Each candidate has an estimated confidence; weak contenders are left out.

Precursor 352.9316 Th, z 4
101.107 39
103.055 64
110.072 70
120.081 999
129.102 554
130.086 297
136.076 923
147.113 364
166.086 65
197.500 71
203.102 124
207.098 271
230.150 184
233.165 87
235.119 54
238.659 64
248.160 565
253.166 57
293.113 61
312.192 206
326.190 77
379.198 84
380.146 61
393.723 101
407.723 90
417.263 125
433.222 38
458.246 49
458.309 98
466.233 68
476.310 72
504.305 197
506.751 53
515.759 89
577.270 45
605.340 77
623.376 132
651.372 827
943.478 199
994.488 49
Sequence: FLRPHYESMTK [very strong]
Cleavages seen: 7 of 10; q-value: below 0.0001; Protein match: 26S proteasome regulatory subunit RPN1 (SMACR_04798, A0A8S9A7L0); Protein positions: 101-111; Organism: Sordaria macrospora; Observed mass: 1407.697 Da; Residues whose order the peaks leave open: F1-R3, P4-H5
Peak labels: [(101.107, "imm. K"), (110.072, "imm. H"), (120.081, "imm. F"), (129.102, "y1-H2O"), (130.086, "y1-NH3"), (136.076, "imm. Y"), (147.113, "y1"), (230.150, "y2-H2O"), (233.165, "a2"), (235.119, "internal PH"), (248.160, "y2"), (293.113, "internal YE"), (326.190, "b5(2+)"), (379.198, "y3"), (380.146, "internal YES"), (407.723, "b6(2+)"), (417.263, "b3"), (466.233, "y4"), (504.305, "internal LRPH"), (506.751, "b8-H2O(2+)"), (515.759, "b8(2+)"), (577.270, "y5-H2O"), (623.376, "a5"), (651.372, "b5"), (943.478, "b7")]

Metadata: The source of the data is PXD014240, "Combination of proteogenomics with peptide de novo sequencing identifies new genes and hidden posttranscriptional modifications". Organism: Sordaria macrospora. Proteogenomics study refining the genome annotation of the model fungus Sordaria macrospora by combining database searches, six-frame translation and de novo peptide sequencing. Wild-type mycelium was grown in different media (BMM, CM, SWG) and for different times (2 to 7 days) to cover developmental and physiological states, including detection of A-to-I RNA editing events. The peptides result from digestion with trypsin.